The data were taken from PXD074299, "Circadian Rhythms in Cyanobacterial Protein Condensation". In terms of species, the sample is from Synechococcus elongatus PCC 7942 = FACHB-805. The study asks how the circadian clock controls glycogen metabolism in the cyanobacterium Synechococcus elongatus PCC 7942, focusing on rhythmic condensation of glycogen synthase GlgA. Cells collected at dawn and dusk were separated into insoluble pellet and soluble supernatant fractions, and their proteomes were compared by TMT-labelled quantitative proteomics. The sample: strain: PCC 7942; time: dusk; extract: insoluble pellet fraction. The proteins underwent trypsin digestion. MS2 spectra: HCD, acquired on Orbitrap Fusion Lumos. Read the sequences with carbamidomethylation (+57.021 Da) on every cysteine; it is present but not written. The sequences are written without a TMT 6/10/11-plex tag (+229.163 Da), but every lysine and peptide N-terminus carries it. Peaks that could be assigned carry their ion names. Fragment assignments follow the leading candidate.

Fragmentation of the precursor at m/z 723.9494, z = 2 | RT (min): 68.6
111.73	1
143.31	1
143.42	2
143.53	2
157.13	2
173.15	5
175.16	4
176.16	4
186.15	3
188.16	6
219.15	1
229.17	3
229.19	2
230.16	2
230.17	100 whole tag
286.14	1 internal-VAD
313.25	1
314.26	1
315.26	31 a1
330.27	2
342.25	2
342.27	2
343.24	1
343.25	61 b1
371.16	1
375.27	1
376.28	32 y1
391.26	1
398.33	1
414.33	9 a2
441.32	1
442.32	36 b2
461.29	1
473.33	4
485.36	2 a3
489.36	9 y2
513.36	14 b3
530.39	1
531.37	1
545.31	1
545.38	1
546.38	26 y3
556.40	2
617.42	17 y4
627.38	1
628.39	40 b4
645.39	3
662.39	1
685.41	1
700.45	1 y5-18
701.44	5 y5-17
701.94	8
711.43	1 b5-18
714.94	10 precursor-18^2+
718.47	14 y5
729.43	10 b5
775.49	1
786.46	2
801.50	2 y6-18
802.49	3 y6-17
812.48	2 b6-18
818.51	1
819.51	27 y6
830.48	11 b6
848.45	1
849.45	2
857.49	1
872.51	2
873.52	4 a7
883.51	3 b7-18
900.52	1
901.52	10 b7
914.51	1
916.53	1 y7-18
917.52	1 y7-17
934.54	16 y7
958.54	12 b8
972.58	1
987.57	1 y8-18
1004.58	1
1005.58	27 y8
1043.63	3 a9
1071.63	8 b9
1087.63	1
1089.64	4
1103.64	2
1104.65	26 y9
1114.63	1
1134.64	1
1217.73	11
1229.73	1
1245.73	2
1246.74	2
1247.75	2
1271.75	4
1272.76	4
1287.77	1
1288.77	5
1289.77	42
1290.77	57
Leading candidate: LVADTTAGLK
Posterior probability: 99%
Mods: only the fixed ones; Molecular formula: C59[13C]8H117N13[15N]2O19; Matched intensity: 71%; Backbone bonds with an ion: 9 of 9; Source protein: Serine--glyoxylate transaminase (Synpcc7942_0191, Q31RU6); Residues: 38-47